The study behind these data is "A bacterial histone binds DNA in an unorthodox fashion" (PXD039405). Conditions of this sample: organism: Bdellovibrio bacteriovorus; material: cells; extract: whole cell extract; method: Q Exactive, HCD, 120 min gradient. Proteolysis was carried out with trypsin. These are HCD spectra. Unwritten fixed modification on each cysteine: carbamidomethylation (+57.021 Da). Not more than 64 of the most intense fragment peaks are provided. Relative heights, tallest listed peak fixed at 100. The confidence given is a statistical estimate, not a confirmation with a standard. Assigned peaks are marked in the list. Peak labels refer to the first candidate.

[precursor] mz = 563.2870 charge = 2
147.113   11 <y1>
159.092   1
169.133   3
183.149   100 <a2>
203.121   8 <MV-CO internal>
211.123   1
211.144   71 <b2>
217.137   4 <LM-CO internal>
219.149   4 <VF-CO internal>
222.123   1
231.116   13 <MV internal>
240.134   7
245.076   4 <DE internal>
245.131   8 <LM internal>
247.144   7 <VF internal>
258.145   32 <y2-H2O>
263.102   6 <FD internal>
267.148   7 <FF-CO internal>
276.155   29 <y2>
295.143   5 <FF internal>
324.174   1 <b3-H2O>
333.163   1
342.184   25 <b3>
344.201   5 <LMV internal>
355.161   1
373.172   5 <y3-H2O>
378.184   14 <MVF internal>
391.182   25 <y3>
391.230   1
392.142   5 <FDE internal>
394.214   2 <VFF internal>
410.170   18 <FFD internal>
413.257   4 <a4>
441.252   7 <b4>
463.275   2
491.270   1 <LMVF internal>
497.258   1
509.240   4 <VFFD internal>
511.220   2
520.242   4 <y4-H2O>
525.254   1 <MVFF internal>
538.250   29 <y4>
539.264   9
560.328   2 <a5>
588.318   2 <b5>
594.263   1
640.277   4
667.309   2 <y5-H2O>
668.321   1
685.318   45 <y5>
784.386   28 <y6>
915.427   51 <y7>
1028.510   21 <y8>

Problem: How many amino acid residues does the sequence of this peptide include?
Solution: It has 9 residues.

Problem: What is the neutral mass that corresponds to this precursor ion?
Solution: The calculation (m/z − 1.00728) × 2 returns 1124.559 Da.

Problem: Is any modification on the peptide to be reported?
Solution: No modifications to list.

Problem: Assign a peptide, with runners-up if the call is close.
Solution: PLMVFFDEK
How sure: 0.99
Other contenders: none